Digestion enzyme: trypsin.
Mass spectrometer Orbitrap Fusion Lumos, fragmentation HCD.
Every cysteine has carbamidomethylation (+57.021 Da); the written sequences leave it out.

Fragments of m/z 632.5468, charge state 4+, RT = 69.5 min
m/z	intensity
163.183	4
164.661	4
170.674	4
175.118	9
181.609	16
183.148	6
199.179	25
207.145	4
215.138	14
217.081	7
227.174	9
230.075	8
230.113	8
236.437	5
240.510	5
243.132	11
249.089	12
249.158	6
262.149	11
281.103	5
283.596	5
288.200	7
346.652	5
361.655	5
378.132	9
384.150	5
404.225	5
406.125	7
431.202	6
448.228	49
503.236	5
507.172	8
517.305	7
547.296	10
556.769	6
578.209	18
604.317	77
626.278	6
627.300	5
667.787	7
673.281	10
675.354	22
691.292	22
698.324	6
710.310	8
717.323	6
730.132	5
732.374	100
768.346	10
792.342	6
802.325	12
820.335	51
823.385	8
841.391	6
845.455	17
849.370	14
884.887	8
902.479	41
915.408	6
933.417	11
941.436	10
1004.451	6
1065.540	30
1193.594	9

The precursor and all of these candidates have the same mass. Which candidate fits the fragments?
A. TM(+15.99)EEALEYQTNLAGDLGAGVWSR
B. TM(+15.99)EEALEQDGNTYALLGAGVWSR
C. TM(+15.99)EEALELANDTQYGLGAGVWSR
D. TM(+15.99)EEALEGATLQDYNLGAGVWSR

C fits best. Per candidate, the matched b and y ions number 14 for A, 14 for B, 19 for C and 14 for D.

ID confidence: secure
Interpreted peaks: 732.374: y7 | 604.317: y5 | 820.335: b7 | 448.228: y3 | 902.479: y9 | 1065.540: y10 | 691.292: b6 | 675.354: y6 | 578.209: b5 | 845.455: y8 | 215.138: int. LE-CO | 802.325: b7-H2O | 249.089: b2 | 243.132: int. LE | 933.417: b8 | 262.149: y2 | 547.296: y4 | 673.281: b6-H2O | 175.118: y1 | 378.132: b3 | 1193.594: y11 | 230.075: int. ND | 507.172: b4 | 230.113: int. TQ | 217.081: int. DT | 406.125: int. M(+15.99)EE | 1004.451: b9 | 792.342: a7 | 915.408: b8-H2O | 431.202: y3-NH3